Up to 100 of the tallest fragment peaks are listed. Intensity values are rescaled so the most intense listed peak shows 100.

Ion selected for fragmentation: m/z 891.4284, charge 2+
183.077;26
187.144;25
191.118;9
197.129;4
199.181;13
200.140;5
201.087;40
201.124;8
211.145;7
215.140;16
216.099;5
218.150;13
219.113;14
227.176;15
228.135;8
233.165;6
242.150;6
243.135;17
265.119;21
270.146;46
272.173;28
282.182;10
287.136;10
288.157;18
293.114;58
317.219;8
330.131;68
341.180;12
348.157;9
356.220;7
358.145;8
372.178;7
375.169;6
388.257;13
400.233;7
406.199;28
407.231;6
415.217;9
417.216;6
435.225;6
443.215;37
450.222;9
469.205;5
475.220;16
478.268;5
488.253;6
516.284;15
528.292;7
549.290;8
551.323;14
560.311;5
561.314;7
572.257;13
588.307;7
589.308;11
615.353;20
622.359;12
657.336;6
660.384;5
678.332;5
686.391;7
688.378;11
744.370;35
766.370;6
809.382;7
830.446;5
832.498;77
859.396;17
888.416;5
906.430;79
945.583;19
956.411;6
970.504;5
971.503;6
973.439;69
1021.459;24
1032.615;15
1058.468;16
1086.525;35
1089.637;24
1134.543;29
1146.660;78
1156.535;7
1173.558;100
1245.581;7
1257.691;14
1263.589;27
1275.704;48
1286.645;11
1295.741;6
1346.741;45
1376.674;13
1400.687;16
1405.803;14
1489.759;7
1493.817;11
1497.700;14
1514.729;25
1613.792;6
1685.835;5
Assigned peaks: 450.222 -> y4; 549.290 -> y5; 678.332 -> y6; 809.382 -> y7; 906.430 -> y8; 1021.459 -> y9; 1134.543 -> y10; 1263.589 -> y11; 1376.674 -> y12; 1489.759 -> y13; 293.114 -> b2; 406.199 -> b3; 888.416 -> y8-18; 1245.581 -> y11-18; 1086.525 -> b9-18; 265.119 -> a2; 356.220 -> int(ELL); 358.145 -> int(PME)
Best candidate: YELLELDPMEVDTSK
Match probability: 99%
Formula: C78H124N16O29S; Theoretical neutral mass: 1780.8441 Da; Mass error: -1.0 ppm; Share of listed intensity explained: 21%; Source protein: Nucleoporin NUP133 (NUP133, P36161); Position in protein: 691-705; Protein's organism: Saccharomyces cerevisiae; Order not shown by the fragments: Y1-E2, D12-K15

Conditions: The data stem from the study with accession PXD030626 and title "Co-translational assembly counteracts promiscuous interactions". The sample was prepared from Saccharomyces cerevisiae. The sample: material: affinity pull-down eluate. Protease used: trypsin. MS instrument: Orbitrap Fusion Lumos. Charge deconvolution was applied to those fragments whose charge was readable.